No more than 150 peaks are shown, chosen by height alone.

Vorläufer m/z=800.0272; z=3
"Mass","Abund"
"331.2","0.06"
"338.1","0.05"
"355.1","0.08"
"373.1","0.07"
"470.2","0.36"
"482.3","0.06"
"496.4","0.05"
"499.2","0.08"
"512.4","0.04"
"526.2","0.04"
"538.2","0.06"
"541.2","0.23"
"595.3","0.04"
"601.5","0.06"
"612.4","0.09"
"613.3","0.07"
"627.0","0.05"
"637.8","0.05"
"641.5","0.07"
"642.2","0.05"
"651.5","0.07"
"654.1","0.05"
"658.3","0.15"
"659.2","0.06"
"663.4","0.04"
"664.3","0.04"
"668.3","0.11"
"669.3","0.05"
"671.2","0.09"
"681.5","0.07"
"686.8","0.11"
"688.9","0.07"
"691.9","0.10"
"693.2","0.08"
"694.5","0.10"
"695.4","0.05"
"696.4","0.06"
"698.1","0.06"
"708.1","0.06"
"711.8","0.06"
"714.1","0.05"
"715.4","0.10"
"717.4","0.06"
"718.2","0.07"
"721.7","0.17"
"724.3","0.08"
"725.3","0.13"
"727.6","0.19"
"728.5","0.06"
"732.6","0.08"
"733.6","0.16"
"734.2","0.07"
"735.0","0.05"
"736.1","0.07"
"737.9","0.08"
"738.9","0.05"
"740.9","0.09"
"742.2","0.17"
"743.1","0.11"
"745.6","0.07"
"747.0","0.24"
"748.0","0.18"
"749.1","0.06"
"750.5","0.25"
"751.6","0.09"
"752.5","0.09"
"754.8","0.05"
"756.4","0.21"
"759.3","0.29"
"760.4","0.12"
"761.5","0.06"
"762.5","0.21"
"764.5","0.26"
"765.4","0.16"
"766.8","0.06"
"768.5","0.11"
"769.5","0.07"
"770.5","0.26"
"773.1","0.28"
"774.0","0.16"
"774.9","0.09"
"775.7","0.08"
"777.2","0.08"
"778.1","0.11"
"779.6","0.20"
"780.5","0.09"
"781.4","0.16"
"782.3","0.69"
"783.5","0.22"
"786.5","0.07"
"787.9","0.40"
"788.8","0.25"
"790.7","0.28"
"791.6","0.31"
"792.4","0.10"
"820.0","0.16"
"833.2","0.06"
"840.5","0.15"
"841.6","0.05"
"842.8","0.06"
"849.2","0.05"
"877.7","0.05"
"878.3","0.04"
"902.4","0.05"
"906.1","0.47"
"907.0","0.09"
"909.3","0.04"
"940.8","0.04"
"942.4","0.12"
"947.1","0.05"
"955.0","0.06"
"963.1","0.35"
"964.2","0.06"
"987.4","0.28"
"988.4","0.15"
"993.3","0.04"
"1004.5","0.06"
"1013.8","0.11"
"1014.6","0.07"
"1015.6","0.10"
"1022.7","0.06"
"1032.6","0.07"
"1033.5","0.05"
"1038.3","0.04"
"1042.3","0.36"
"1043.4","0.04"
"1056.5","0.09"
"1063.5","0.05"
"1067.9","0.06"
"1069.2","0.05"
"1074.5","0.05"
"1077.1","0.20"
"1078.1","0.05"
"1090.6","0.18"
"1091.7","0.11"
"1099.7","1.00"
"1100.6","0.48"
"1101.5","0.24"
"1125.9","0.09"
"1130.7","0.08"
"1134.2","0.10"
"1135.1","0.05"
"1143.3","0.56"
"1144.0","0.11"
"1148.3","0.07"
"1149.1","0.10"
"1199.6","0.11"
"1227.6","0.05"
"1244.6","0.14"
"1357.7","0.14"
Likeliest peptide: ISDGTNGDVAADSYHLYEEDVK
ID confidence: 0.99
Elemental formula: C102H152N26O41 | Calculated mass: 2397.0608 Da | Mass error: -0.4 ppm | Cleavages seen: 11 of 21 | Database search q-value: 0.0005
Fragment ions:
| m/z | ion |
|---|---|
| 355.1 | b4-H2O |
| 373.1 | b4 |
| 733.6 | y20 3+ |
| 770.5 | y13 2+ |
| 782.3 | y6 |
| 820.0 | y14 2+ |
| 906.1 | y16 2+ |
| 963.1 | y17 2+ |
| 1013.8 | y18 2+ |
| 1032.6 | y8 |
| 1033.5 | y8 iso1 |
| 1042.3 | y19 2+ |
| 1077.1 | b20 2+ |
| 1099.7 | y20 2+ |
| 1143.3 | y21 2+ |

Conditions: The protein sample was treated with trypsin for digestion. Fragmentation mode: CID. Fragment m/z values are accurate only to about 0.5.